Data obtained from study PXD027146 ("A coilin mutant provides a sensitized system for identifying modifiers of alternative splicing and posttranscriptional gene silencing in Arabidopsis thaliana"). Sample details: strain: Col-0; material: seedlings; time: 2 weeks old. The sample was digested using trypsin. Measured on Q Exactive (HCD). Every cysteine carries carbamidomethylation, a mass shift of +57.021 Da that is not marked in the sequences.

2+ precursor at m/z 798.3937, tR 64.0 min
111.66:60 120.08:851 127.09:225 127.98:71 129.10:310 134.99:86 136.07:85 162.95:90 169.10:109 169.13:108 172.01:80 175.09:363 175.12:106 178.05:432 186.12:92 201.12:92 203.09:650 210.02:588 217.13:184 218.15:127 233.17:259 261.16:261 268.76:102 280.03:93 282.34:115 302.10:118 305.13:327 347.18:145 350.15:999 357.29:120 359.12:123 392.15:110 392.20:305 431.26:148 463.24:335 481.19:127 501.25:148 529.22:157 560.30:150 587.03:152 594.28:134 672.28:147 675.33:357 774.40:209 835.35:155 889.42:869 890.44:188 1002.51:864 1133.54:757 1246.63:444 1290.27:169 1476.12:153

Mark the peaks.
120.08 immonium F, 129.10 y1-H2O, 175.09 a2, 201.12 y2-NH3, 203.09 b2, 218.15 y2, 233.17 internal FL-CO, 261.16 internal FL, 350.15 b3, 392.20 internal MFL, 431.26 y4, 463.24 b4, 560.30 y5, 594.28 b5, 675.33 y6, 774.40 y7, 889.42 y8, 1002.51 y9, 1133.54 y10, 1246.63 y11

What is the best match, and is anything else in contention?
AMFLMIDVDENVAK (prob. 0.99)

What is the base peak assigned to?
Assignment for m/z 350.15: b3, i.e. the first 3 residues (AMF), charge 1+.

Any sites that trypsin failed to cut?
Missed sites: 0.

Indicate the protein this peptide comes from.
Large ribosomal subunit protein uL4c (RPL4, O50061), residues 207 to 220; the same sequence is also encoded elsewhere (other genes: 2).